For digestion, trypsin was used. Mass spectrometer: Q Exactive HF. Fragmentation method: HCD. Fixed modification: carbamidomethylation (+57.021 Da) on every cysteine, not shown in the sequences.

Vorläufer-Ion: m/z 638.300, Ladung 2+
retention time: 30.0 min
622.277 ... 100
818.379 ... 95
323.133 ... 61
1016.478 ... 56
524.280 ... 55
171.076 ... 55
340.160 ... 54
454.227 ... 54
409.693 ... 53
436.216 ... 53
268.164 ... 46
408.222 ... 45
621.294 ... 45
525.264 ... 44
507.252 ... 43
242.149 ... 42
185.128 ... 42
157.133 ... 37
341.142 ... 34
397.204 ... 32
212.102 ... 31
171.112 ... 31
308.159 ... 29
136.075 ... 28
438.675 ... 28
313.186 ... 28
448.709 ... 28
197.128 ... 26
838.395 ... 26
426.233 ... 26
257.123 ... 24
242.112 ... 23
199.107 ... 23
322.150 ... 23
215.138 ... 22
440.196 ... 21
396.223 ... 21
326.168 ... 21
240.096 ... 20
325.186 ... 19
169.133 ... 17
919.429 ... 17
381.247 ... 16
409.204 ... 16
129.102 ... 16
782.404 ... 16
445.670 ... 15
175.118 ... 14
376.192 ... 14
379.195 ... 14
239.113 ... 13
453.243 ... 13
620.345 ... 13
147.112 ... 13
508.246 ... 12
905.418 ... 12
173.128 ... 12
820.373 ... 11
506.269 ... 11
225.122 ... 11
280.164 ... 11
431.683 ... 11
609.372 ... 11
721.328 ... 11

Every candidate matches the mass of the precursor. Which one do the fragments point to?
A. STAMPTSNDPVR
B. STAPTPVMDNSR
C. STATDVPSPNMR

Answer: B (STAPTPVMDNSR). Count of matched b and y ions: 2 for A, 7 for B and 2 for C.

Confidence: 0.99
Peaks accounted for: 171.076 = b2-H2O, 175.118 = y1, 242.112 = b3-H2O, 376.192 = y3, 409.693 = y7++, 721.328 = y6, 818.379 = y7, 919.429 = y8, 1016.478 = y9